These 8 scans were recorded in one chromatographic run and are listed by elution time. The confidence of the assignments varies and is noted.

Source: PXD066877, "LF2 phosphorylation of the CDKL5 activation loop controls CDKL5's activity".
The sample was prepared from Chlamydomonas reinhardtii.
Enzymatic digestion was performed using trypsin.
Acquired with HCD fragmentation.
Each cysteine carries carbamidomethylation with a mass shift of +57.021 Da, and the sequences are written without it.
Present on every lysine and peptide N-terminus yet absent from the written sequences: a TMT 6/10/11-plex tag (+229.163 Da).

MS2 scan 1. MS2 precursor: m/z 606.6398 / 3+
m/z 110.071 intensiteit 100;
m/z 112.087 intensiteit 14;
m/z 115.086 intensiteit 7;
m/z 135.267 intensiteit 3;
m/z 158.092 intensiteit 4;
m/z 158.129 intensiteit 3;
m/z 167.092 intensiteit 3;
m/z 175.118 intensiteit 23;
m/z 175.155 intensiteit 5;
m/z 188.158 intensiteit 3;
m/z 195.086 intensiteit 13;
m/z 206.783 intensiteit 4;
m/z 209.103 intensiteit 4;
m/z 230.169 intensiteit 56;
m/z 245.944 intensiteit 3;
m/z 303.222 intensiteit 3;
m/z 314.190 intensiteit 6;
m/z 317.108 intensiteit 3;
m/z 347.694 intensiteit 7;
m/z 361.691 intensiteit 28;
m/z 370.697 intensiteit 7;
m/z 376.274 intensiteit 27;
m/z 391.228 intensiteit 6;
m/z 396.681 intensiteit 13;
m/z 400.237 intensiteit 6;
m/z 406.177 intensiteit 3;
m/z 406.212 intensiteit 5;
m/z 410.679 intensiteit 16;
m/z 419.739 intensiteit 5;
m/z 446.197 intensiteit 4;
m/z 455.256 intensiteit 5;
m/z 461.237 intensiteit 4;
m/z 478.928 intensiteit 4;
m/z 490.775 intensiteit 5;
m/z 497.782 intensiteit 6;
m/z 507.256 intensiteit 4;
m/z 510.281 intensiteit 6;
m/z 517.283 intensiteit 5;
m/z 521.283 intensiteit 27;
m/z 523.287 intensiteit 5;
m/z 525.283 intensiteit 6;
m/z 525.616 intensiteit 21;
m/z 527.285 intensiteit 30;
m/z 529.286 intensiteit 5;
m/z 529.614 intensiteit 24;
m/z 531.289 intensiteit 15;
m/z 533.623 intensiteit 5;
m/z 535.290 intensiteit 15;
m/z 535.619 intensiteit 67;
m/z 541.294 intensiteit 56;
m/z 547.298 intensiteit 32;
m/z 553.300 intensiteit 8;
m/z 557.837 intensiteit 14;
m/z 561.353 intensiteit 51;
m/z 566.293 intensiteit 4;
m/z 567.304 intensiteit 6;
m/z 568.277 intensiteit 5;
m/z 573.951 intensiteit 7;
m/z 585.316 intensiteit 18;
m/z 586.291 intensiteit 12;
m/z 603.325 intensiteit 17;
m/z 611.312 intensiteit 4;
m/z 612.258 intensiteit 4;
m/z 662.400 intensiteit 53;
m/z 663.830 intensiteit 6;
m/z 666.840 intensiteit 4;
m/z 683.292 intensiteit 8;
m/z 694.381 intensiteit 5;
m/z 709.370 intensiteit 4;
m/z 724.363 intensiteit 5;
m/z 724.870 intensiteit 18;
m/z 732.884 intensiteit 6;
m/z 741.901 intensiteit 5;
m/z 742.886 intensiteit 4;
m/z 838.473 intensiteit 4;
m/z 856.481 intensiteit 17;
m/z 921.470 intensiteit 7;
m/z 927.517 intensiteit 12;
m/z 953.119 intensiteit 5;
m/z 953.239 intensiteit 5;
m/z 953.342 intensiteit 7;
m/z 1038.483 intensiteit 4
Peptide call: T[Phospho]SGGAHAAGHTGQK 65%; alternatively TS[Phospho]GGAHAAGHTGQK 30%
Source protein: Plasma membrane ATPase (PMA2, Q93Z22); Organism: Chlamydomonas reinhardtii
Interpreted peaks (first sequence): 110.07 = imm H | 230.17 = whole tag | 361.69 = b6-H3PO4++ | 376.27 = y1+ | 391.23 = y5-H2O++ | 400.24 = y5++ | 410.68 = b6++ | 419.74 = y6-H2O++ | 446.20 = b7++ | 455.26 = y7-H2O++ | 461.24 = b9-H3PO4++ | 490.78 = y8-H2O++ | 561.35 = y3+ | 585.32 = b5-H3PO4+ | 612.26 = b4+ | 662.40 = y4+ | 683.29 = b5+ | 838.47 = y6-H2O+ | 856.48 = y6+ | 921.47 = b9-H3PO4+ | 927.52 = y7+

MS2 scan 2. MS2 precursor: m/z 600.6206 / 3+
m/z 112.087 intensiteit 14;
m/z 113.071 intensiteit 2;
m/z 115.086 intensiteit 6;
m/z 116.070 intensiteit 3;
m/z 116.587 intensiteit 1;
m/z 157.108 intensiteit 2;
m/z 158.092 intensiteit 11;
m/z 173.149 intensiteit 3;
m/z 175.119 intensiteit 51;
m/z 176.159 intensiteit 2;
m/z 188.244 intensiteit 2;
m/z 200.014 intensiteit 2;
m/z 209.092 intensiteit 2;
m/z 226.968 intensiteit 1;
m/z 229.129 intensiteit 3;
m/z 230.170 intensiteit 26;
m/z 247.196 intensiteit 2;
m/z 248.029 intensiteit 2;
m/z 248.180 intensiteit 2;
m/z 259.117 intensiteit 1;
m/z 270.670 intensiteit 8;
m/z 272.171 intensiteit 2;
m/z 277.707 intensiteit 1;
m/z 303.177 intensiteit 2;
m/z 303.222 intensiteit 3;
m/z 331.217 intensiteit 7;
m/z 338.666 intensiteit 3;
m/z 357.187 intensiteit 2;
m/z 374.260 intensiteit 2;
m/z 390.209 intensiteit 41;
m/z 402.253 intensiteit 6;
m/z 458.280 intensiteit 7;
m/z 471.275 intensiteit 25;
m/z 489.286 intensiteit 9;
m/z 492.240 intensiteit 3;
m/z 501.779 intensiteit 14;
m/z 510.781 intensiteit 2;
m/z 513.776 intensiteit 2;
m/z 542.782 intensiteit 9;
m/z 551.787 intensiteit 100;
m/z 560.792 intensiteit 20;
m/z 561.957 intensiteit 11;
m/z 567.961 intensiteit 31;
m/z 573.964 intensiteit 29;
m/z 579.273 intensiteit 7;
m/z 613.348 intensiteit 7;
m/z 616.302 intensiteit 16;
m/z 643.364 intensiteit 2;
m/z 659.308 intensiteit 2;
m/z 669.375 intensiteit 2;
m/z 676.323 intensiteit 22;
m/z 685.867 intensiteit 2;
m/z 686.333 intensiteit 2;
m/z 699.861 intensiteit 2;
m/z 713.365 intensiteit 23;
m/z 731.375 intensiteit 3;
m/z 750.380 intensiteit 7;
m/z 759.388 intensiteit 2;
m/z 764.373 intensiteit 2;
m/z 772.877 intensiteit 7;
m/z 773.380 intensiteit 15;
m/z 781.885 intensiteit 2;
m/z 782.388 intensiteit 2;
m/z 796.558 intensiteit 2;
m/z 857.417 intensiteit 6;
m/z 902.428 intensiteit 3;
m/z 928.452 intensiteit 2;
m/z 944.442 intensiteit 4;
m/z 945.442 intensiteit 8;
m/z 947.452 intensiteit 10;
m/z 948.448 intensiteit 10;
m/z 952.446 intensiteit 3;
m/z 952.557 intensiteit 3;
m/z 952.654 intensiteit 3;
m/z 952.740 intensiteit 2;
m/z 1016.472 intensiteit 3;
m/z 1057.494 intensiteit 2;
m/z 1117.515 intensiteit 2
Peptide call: TAS[Phospho]PTNSRPSSTER 98%
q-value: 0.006; Source protein: Variable flagella 3 (VFL3, Q68UI8); Organism: Chlamydomonas reinhardtii
Interpreted peaks: 112.09 = imm R-NH3 | 157.11 = y1-H2O+ | 158.09 = y1-NH3+ | 175.12 = y1+ | 230.17 = whole tag | 303.22 = a1+ | 331.22 = b1+ | 338.67 = y6++ | 374.26 = a2+ | 402.25 = b2+ | 471.28 = b3-H3PO4+ | 492.24 = y4+ | 513.78 = b8-H3PO4++ | 567.96 = precursor-H3PO4+++ | 579.27 = y5+ | 616.30 = y11++ | 669.38 = b5-H3PO4+ | 676.32 = y6+ | 686.33 = y13-H3PO4++ | 699.86 = b12-H3PO4++ | 902.43 = y8-NH3+ | 1016.47 = y9-NH3+ | 1117.52 = y10-NH3+

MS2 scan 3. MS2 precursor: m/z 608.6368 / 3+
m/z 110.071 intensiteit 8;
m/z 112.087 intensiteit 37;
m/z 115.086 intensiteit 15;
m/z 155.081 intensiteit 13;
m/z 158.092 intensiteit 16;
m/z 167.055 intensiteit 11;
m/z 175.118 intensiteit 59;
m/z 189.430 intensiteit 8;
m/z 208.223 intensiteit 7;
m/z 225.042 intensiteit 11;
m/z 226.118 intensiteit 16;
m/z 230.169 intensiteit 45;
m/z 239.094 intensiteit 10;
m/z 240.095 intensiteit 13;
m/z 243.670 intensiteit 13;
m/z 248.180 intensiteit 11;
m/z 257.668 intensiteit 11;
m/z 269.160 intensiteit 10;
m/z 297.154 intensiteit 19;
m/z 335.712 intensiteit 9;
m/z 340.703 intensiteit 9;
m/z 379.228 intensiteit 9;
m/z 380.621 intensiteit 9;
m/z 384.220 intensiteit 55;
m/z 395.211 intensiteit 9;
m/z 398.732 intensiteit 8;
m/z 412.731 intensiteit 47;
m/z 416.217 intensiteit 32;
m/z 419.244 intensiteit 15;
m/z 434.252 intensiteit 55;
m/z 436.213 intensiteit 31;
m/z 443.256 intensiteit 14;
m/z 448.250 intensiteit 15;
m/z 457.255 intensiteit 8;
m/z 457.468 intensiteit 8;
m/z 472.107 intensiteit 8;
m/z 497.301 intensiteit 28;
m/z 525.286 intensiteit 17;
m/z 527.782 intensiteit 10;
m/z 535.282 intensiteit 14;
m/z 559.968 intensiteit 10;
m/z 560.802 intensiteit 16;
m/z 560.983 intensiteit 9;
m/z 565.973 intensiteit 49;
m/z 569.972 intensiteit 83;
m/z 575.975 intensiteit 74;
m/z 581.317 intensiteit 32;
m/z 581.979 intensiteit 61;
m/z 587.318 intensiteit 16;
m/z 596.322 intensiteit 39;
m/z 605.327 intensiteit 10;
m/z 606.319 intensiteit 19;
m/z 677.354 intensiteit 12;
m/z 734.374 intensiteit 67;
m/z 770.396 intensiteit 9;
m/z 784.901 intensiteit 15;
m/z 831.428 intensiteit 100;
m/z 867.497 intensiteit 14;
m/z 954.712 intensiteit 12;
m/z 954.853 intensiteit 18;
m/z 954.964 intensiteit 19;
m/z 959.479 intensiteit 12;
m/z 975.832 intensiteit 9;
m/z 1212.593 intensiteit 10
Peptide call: QRPS[Phospho]SGAPGAAVSSSR 70%; alternatively QRPSS[Phospho]GAPGAAVSSSR 30%
Source protein: Uncharacterized protein (CHLRE_01g034500v5, A0A2K3E742); Organism: Chlamydomonas reinhardtii
Interpreted peaks (first sequence): 112.09 = imm R-NH3 | 155.08 = int PG | 158.09 = y1-NH3+ | 175.12 = y1+ | 226.12 = int GAP | 230.17 = whole tag | 257.67 = b2++ | 297.15 = int APGA | 340.70 = b4-H3PO4++ | 384.22 = b5-H3PO4++ | 412.73 = b6-H3PO4++ | 416.22 = y9++ | 436.21 = y4+ | 448.25 = b7-H3PO4++ | 497.30 = b2-NH3+ | 525.29 = b9-H3PO4++ | 535.28 = y5+ | 560.80 = b10-H3PO4++ | 575.98 = precursor-H3PO4+++ | 596.32 = b11-H3PO4++ | 606.32 = y6+ | 677.35 = y7+ | 734.37 = y8+ | 831.43 = y9+ | 959.48 = y11+ | 1212.59 = y14-H3PO4+

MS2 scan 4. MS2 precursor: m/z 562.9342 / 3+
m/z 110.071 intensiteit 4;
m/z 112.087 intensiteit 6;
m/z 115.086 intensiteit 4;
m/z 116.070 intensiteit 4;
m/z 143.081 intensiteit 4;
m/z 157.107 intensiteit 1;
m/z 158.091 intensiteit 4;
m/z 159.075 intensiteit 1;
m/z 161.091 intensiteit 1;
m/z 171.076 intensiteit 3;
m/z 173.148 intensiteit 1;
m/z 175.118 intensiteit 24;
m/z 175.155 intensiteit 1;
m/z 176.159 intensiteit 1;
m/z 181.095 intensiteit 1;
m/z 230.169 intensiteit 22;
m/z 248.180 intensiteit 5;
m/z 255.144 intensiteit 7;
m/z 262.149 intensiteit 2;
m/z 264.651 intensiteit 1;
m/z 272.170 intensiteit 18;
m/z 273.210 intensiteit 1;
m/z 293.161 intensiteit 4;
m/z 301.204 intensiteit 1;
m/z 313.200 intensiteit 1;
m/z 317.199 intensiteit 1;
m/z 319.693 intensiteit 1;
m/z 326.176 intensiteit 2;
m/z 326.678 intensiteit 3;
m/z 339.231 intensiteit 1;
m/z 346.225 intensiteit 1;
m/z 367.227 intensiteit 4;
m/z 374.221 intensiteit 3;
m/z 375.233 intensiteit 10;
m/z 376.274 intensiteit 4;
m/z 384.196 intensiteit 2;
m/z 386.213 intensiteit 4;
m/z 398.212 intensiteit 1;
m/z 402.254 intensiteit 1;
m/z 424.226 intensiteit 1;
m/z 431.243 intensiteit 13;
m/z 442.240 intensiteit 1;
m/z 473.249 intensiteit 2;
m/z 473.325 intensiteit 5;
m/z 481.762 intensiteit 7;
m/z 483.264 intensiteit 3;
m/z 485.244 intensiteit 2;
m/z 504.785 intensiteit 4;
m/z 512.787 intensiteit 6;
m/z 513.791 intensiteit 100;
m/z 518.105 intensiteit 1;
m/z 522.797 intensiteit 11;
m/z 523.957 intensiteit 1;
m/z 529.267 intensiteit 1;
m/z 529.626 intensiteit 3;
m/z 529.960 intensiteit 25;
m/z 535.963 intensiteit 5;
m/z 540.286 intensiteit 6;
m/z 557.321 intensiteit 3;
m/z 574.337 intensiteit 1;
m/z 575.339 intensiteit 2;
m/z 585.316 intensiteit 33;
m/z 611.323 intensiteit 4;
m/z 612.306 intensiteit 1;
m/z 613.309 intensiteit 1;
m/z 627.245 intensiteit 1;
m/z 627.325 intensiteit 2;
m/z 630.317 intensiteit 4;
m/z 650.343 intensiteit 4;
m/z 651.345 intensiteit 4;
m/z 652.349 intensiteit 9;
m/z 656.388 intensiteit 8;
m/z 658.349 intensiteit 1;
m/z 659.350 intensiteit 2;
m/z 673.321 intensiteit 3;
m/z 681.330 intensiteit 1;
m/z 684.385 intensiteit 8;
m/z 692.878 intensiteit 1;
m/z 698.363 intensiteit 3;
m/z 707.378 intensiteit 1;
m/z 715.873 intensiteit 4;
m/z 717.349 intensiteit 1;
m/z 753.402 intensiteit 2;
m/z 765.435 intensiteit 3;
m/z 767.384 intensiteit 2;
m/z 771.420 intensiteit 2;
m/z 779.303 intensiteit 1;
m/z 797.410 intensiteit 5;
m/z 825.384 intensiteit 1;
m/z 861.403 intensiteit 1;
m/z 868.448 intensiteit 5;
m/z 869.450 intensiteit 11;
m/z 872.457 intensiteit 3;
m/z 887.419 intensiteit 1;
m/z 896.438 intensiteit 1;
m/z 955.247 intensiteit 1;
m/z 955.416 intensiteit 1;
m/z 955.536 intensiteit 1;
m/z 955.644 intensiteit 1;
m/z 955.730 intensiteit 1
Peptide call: GSGPGVSTSTSTS[Phospho]PR 85%; alternatively GSGPGVSTSTST[Phospho]SPR 5%; alternatively GSGPGVSTSTS[Phospho]TSPR 5%
Source protein: OTU domain-containing protein (CHLRE_09g392250v5, A0A2K3DDE7); Organism: Chlamydomonas reinhardtii
Interpreted peaks (first sequence): 112.09 = imm R-NH3 | 157.11 = y1-H2O+ | 158.09 = y1-NH3+ | 175.12 = y1+ | 230.17 = whole tag | 255.14 = y2-NH3+ | 272.17 = y2+ | 346.23 = a2+ | 374.22 = b2+ | 431.24 = b3+ | 442.24 = y4-H3PO4+ | 529.27 = y5-H3PO4+ | 557.32 = a5+ | 585.32 = b5+ | 627.25 = y5+ | 630.32 = y6-H3PO4+ | 656.39 = a6+ | 684.39 = b6+ | 717.35 = y7-H3PO4+ | 753.40 = b7-H2O+ | 771.42 = b7+ | 872.46 = b8+

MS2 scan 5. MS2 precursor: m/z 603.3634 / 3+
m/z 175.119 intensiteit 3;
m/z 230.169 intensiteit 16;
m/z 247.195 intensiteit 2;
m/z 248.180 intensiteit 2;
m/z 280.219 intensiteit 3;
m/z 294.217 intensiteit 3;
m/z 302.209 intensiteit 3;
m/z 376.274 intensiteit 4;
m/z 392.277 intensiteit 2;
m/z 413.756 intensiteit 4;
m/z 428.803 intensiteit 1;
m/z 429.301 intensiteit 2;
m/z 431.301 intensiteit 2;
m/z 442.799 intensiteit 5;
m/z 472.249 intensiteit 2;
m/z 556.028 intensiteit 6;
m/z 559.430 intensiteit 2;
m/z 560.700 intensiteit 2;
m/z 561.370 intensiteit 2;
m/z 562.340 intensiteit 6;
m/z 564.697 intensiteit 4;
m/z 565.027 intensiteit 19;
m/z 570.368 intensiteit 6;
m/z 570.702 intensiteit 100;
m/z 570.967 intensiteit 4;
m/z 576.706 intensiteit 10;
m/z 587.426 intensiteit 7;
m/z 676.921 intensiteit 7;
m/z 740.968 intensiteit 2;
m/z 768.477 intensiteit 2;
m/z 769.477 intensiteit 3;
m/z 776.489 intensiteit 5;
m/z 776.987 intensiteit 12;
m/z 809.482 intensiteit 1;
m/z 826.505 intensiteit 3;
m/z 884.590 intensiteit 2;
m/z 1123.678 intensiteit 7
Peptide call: KPVTPGS[Phospho]ARK 98%
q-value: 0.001; Source protein: Uncharacterized protein (CHLRE_13g562250v5, A0A2K3CZ11); Organism: Chlamydomonas reinhardtii
Interpreted peaks: 230.17 = whole tag | 294.22 = b1++ | 302.21 = y3++ | 376.27 = y1+ | 392.28 = b3++ | 413.76 = y6-H3PO4++ | 442.80 = b4++ | 559.43 = a1+ | 562.34 = y9-H3PO4++ | 570.70 = precursor-H3PO4+++ | 587.43 = b1+ | 826.51 = y6-H3PO4+ | 884.59 = b4+ | 1123.68 = y9-H3PO4+

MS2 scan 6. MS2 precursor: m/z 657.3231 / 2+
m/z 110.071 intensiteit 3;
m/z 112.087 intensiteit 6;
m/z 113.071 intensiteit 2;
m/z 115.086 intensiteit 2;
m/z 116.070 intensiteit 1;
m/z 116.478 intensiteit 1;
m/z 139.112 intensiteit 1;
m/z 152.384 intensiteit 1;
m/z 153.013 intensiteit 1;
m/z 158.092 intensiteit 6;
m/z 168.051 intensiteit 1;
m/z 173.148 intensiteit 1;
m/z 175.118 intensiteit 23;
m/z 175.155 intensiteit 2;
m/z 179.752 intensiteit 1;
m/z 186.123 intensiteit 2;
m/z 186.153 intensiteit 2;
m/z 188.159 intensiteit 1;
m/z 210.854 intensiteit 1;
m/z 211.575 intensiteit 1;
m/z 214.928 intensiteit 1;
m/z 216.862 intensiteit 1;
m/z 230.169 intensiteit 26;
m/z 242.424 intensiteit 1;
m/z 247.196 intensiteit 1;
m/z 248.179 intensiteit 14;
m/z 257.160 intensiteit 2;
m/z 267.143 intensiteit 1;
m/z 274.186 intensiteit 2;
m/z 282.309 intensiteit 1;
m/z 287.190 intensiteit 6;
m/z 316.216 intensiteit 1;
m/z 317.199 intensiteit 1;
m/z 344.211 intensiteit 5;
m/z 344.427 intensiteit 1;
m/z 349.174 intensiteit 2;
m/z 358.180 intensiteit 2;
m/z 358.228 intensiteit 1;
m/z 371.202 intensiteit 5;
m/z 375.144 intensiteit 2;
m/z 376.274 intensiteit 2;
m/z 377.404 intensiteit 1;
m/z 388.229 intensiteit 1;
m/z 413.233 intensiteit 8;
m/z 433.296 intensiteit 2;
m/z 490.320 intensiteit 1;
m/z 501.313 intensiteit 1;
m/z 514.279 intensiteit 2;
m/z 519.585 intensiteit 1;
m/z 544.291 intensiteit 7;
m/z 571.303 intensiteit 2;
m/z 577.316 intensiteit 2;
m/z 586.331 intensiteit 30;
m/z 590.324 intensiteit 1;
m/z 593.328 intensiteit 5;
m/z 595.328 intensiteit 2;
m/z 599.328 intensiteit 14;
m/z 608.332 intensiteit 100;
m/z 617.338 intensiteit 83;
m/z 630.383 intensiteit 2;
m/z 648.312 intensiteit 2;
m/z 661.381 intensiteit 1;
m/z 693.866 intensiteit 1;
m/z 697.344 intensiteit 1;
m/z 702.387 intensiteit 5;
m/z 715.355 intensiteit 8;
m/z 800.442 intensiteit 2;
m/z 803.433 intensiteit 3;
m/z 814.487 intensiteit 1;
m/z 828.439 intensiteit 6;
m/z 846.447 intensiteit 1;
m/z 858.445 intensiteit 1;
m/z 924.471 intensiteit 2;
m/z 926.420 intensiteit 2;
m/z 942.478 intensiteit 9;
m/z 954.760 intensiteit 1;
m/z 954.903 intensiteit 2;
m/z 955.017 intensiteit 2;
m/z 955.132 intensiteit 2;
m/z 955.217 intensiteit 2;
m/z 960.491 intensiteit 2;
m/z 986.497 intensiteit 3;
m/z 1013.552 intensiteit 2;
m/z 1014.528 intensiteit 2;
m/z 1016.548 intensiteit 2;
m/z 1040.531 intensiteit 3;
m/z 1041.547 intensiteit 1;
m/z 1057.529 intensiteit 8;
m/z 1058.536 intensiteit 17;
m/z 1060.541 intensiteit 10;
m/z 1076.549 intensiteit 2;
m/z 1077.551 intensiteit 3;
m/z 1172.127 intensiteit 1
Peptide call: GGS[Phospho]TGSGLNVR 99%
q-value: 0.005; Source protein: Ion transport domain-containing protein (CHLRE_07g330400v5, A0A2K3DJW6); Organism: Chlamydomonas reinhardtii
Interpreted peaks: 112.09 = imm R-NH3 | 158.09 = y1-NH3+ | 175.12 = y1+ | 230.17 = whole tag | 257.16 = y2-NH3+ | 274.19 = y2+ | 287.19 = b1+ | 316.22 = a2+ | 344.21 = b2+ | 371.20 = y3-NH3+ | 388.23 = y3+ | 413.23 = b3-H3PO4+ | 501.31 = y4+ | 514.28 = b4-H3PO4+ | 571.30 = b5-H3PO4+ | 608.33 = precursor-H3PO4++ | 648.31 = precursor-H2O++ | 702.39 = y7+ | 715.36 = b7-H3PO4+ | 803.43 = y8+ | 828.44 = b8-H3PO4+ | 926.42 = b8+ | 942.48 = b9-H3PO4+ | 1041.55 = b10-H3PO4+

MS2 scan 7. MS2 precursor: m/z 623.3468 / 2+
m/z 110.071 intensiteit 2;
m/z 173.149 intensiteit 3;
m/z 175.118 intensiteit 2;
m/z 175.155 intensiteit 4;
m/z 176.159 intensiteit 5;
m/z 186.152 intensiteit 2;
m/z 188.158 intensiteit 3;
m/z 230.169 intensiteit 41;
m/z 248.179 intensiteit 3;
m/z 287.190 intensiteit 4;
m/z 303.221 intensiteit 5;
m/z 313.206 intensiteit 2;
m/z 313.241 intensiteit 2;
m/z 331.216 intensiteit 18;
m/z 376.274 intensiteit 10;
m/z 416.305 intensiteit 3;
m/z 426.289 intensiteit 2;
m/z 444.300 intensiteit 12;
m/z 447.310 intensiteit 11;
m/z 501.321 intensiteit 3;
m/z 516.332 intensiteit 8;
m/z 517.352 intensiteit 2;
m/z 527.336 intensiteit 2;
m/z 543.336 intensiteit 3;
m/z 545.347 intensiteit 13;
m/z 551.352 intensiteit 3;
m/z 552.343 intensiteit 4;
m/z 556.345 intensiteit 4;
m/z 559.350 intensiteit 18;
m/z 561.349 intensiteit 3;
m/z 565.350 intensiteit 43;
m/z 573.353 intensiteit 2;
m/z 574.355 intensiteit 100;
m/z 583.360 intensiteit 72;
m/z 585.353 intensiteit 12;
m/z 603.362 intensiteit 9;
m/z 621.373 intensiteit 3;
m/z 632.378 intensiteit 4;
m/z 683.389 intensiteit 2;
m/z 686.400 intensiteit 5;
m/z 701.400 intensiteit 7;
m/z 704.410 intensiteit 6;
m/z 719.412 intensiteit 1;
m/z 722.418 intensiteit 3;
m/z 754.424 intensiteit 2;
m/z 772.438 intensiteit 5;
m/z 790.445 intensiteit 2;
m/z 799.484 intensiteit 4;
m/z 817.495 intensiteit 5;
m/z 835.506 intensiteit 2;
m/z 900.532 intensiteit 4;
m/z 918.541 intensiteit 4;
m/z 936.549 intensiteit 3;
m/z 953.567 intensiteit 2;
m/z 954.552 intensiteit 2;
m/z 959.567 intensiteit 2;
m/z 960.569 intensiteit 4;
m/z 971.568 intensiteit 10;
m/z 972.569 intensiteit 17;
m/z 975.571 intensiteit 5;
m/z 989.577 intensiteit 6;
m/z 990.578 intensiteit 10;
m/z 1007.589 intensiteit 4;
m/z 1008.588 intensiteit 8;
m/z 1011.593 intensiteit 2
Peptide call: TLTSS[Phospho]AK 98%
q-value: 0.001; Source protein: UspA domain-containing protein (CHLRE_10g466800v5, A0A2K3DCA8); Organism: Chlamydomonas reinhardtii
Interpreted peaks: 230.17 = whole tag | 303.22 = a1+ | 331.22 = b1+ | 376.27 = y1+ | 416.31 = a2+ | 426.29 = b2-H2O+ | 444.30 = b2+ | 447.31 = y2+ | 516.33 = y3-H3PO4+ | 517.35 = a3+ | 527.34 = b3-H2O+ | 545.35 = b3+ | 574.36 = precursor-H3PO4++ | 603.36 = y4-H3PO4+ | 632.38 = b4+ | 701.40 = b5-H3PO4+ | 704.41 = y5-H3PO4+ | 772.44 = b6-H3PO4+ | 817.50 = y6-H3PO4+

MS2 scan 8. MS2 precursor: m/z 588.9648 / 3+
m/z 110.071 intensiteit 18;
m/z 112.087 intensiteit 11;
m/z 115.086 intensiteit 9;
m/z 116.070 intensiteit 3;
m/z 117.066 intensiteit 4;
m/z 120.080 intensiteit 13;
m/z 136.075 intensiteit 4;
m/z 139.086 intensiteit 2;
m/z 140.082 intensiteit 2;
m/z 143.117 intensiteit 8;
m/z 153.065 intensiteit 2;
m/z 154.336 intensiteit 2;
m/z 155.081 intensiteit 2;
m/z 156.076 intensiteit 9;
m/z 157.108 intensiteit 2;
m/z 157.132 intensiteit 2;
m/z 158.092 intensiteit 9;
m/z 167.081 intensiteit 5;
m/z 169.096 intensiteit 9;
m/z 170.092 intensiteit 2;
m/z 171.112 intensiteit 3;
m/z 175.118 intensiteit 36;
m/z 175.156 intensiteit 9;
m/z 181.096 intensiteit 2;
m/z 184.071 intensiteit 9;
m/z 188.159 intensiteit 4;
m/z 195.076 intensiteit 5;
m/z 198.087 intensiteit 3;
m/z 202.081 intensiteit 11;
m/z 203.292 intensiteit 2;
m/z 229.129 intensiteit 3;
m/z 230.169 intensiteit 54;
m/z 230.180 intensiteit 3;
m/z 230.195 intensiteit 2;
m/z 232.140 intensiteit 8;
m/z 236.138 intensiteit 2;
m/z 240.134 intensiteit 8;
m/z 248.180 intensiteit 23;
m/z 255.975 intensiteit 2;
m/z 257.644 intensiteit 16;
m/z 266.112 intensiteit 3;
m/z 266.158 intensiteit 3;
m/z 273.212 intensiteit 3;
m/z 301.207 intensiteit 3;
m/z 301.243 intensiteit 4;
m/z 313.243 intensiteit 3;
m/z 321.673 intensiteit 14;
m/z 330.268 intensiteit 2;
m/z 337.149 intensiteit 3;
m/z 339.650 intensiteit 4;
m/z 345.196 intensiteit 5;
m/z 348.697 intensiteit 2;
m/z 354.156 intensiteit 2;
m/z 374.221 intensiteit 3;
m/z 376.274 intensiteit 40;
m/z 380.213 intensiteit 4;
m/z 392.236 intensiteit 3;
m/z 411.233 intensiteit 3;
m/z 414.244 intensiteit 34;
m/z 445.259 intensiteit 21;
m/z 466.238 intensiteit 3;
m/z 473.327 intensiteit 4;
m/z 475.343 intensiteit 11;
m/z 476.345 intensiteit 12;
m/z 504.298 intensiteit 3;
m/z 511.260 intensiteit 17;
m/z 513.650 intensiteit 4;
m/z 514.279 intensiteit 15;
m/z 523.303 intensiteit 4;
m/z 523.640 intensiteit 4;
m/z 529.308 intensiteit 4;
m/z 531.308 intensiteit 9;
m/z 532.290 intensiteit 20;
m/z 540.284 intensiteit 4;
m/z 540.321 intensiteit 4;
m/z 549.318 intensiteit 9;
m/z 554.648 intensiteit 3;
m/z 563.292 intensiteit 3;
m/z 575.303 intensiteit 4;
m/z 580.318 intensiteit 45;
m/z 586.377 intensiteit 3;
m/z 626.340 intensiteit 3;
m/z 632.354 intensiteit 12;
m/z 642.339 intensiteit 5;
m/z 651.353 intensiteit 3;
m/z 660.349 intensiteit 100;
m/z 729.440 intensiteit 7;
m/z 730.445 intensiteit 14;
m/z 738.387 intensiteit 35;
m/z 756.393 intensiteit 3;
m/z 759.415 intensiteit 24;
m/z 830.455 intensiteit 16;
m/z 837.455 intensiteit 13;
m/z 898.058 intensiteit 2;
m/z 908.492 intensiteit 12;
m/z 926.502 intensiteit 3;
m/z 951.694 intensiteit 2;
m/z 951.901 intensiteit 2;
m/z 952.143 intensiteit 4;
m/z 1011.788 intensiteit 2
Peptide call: GSASQVAVSAPS[Phospho]PAAR 99%
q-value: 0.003; Source protein: Uncharacterized protein (CHLRE_03g151150v5, A0A2K3DVQ4); Organism: Chlamydomonas reinhardtii
Interpreted peaks: 112.09 = imm R-NH3 | 143.12 = int VA-CO | 157.11 = y1-H2O+ | 158.09 = y1-NH3+ | 169.10 = int AP | 171.11 = int VA | 175.12 = y1+ | 229.13 = y2-NH3+ | 230.17 = whole tag | 240.13 = int PAA | 339.65 = y6++ | 374.22 = b2+ | 414.24 = y4+ | 445.26 = b3+ | 504.30 = a4+ | 514.28 = b4-H2O+ | 532.29 = b4+ | 580.32 = y6-H3PO4+ | 632.35 = a5+ | 642.34 = b5-H2O+ | 651.35 = y7-H3PO4+ | 660.35 = b5+ | 738.39 = y8-H3PO4+ | 759.42 = b6+ | 830.46 = b7+ | 837.46 = y9-H3PO4+ | 908.49 = y10-H3PO4+